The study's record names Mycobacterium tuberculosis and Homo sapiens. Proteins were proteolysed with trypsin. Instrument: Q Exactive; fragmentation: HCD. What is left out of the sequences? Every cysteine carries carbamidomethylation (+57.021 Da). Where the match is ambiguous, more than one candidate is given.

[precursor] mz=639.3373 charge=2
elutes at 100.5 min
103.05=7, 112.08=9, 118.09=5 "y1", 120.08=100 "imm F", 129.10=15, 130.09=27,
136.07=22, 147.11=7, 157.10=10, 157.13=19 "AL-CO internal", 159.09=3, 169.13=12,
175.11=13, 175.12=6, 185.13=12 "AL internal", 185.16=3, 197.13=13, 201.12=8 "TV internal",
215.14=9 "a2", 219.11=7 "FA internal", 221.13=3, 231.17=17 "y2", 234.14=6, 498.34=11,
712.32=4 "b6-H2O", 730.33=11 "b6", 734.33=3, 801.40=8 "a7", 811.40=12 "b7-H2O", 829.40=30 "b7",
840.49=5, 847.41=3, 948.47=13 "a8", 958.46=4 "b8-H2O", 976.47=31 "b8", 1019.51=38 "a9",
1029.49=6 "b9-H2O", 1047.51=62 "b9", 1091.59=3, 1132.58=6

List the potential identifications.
{"ELDRDTVFALV": "very high, 99%"}

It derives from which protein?
Alpha-1-antitrypsin (SERPINA1, P01009, Homo sapiens), residues 199 to 209.

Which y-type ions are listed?
y1 and y2.

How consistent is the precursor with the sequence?
Calculated m/z: 639.3404; error: -4.9 ppm.

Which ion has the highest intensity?
You are looking at imm F at m/z 120.08, which corresponds to the immonium ion of phenylalanine.